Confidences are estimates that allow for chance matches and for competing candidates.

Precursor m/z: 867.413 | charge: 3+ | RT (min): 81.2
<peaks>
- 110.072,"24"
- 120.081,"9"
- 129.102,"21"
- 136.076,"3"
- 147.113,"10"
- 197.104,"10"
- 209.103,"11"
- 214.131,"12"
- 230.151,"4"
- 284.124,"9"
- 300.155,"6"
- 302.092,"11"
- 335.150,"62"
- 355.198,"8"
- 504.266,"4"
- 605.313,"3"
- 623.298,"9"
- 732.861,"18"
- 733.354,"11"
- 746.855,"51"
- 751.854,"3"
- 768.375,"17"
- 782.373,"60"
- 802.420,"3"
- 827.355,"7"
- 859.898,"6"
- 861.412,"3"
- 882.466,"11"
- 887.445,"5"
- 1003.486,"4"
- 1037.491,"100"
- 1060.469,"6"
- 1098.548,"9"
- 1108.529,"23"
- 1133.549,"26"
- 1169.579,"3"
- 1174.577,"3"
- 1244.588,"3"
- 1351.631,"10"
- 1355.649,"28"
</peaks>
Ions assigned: 335.150: y2 +C[+57.0215]R | 827.355: y6 | 1037.491: y8 +PL | 1108.529: y9 +A | 623.298: y10²⁺ +H | 751.854: y13²⁺ +AGE | 214.131: b2 +GR | 882.466: b8 | 1098.548: b10 +SE | 1169.579: b11 +A | 1355.649: b13 +GE | 746.855: b14²⁺ +H | 782.373: b15²⁺ +A | 887.445: b17²⁺ +PL | 1133.549: b21²⁺ | 197.104: b2-NH3 | 861.412: p-H2O³⁺ | 209.103: internal HA | 110.072: immonium H | 120.081: immonium F
Candidates:
* GRPLTLEDSEAGEHAPLMVFDC[+57.0215]R, probability 90%
PTMs: carbamidomethylation on C22; Cleavages seen: 9 of 22; From protein: Uncharacterized protein AT4g32930 (At4g32930, O82636); Species: Arabidopsis thaliana; Neutral mass: 2599.217 Da

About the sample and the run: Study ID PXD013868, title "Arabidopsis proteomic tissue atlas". Taxon: Arabidopsis thaliana. Conditions of this sample: strain: Columbia-0; genotype: wild type. The digest was prepared with trypsin. Spectra from Q Exactive HF, fragmentation method HCD.